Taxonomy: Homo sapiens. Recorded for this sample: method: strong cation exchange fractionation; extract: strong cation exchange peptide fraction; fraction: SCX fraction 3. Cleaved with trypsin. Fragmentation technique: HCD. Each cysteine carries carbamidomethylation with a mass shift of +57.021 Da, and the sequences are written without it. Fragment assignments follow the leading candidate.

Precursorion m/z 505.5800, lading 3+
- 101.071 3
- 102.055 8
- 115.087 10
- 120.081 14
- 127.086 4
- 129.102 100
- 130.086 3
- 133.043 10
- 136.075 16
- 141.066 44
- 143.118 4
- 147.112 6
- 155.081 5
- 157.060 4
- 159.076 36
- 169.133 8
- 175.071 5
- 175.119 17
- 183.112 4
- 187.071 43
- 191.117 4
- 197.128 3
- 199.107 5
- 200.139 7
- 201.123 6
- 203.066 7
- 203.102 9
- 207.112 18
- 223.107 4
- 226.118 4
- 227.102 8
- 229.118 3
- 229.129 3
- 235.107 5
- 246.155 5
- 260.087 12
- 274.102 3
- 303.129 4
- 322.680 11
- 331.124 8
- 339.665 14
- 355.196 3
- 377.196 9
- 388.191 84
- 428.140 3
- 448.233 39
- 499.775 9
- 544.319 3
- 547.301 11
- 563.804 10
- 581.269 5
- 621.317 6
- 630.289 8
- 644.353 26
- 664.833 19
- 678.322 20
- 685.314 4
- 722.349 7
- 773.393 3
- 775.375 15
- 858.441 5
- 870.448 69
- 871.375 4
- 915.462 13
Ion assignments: 175.119 [y1]; 246.155 [y2]; 377.196 [y3]; 448.233 [y4]; 547.301 [y5]; 644.353 [y6]; 322.680 [y6(2+)]; 773.393 [y7]; 870.448 [y8]; 499.775 [y9(2+)]; 563.804 [y11(2+)]; 621.317 [y12(2+)]; 664.833 [y13(2+)]; 722.349 [y14(2+)]; 187.071 [b2]; 274.102 [b3]; 871.375 [b9]; 229.129 [y2-NH3]; 428.140 [b5-H2O]; 159.076 [a2]; 260.087 [internal SDG]; 331.124 [internal SDGA]; 355.196 [internal KPE]; 102.055 [immonium E]
Proposed peptide: ADSDGAKPEPVAMAR [firm]
PTMs: none
Monoisotopic mass: 1513.7195 Da
Precursor mass error: -0.9 ppm
Intensity explained: 42%
Backbone bonds with an ion: 13 of 14
Protein: Hepatoma-derived growth factor-related protein 2 (HDGFL2, Q7Z4V5)
Protein's organism: Homo sapiens